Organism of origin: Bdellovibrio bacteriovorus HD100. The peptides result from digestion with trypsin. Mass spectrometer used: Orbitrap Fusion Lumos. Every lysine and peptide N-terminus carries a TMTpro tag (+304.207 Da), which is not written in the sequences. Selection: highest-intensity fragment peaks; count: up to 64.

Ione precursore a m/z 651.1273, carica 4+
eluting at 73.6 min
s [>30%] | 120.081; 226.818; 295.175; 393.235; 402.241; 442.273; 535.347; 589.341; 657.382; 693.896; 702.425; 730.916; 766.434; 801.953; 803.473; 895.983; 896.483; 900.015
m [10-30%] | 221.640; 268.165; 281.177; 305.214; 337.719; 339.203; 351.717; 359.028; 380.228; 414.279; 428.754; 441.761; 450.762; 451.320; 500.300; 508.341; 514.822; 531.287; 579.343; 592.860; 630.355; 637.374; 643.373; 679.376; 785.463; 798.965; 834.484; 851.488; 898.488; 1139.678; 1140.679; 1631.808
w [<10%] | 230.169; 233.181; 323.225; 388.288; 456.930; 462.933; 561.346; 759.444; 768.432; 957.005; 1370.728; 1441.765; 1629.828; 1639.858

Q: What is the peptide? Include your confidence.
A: HFLTPVAAFEDKEGK 0.99

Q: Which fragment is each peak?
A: 442.273 b1, 393.235 b4-H2O++, 801.953 y9++, 589.341 b2, 295.175 b2++, 766.434 y8++, 120.081 imm(F), 730.916 y7++, 402.241 b4++, 803.473 b4, 900.015 y11++, 535.347 y4++, 702.425 b3, 657.382 y6++, 451.320 y1, 508.341 y2, 785.463 b4-H2O, 592.860 y5++, 351.717 b3++, 268.165 int PVA, 500.300 b6++, 221.640 b1++, 414.279 a1, 305.214 cleaved tag, 450.762 b5++, 851.488 y10++, 339.203 int PVAA, 441.761 b5-H2O++, 561.346 a2

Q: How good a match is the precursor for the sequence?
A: Referenced to the computed m/z of 651.1269, the error is +0.6 ppm.

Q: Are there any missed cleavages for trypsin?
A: The count is 1, after K12.

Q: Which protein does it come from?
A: Homogentisate 1,2-dioxygenase (hmgA, Q6MIH3), residues 235 to 249.

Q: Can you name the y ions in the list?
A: y1, y2, y4, y5, y6, y7, y8, y9, y10 and y11.